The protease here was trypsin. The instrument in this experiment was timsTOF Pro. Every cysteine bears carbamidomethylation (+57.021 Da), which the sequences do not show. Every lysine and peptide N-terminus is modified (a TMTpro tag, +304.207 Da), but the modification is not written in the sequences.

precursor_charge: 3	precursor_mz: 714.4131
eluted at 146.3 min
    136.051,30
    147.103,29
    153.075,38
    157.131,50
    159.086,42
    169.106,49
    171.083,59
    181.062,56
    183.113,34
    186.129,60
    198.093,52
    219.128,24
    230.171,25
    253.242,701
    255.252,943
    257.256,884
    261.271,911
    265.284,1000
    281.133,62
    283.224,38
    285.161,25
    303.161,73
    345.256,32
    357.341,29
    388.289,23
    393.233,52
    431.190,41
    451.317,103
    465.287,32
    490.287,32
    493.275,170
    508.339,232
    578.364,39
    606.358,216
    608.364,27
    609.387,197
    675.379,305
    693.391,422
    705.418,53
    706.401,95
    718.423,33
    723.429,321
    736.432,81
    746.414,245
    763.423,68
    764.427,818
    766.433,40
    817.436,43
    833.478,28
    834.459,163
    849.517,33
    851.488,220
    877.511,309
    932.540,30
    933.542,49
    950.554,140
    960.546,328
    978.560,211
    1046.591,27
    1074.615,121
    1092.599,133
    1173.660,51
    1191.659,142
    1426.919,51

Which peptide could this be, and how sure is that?
GMLSALTNVVQNTGK (99%)

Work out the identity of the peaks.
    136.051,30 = unassigned
    147.103,29 = unassigned
    153.075,38 = unassigned
    157.131,50 = unassigned
    159.086,42 = unassigned
    169.106,49 = unassigned
    171.083,59 = unassigned
    181.062,56 = unassigned
    183.113,34 = unassigned
    186.129,60 = unassigned
    198.093,52 = unassigned
    219.128,24 = unassigned
    230.171,25 = unassigned
    253.242,701 = unassigned
    255.252,943 = unassigned
    257.256,884 = unassigned
    261.271,911 = unassigned
    265.284,1000 = unassigned
    281.133,62 = unassigned
    283.224,38 = unassigned
    285.161,25 = unassigned
    303.161,73 = unassigned
    345.256,32 = unassigned
    357.341,29 = unassigned
    388.289,23 = unassigned
    393.233,52 = unassigned
    431.190,41 = unassigned
    451.317,103 = y1
    465.287,32 = unassigned
    490.287,32 = unassigned
    493.275,170 = b2
    508.339,232 = y2
    578.364,39 = a3
    606.358,216 = b3
    608.364,27 = unassigned
    609.387,197 = y3
    675.379,305 = b4-H2O
    693.391,422 = b4
    705.418,53 = y4-H2O
    706.401,95 = y4-NH3
    718.423,33 = unassigned
    723.429,321 = y4
    736.432,81 = a5
    746.414,245 = b5-H2O
    763.423,68 = unassigned
    764.427,818 = b5
    766.433,40 = unassigned
    817.436,43 = unassigned
    833.478,28 = y5-H2O
    834.459,163 = y5-NH3
    849.517,33 = a6
    851.488,220 = y5
    877.511,309 = b6
    932.540,30 = y6-H2O
    933.542,49 = unassigned
    950.554,140 = y6
    960.546,328 = b7-H2O
    978.560,211 = b7
    1046.591,27 = unassigned
    1074.615,121 = unassigned
    1092.599,133 = b8
    1173.660,51 = b9-H2O
    1191.659,142 = b9
    1426.919,51 = unassigned

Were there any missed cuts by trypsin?
It has none.

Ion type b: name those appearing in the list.
b2, b3, b4, b5, b6, b7, b8 and b9.

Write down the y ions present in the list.
y1, y2, y3, y4, y5 and y6.

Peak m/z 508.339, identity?
At m/z 508.339: y2, corresponding to the last 2 residues (GK), charge 1+.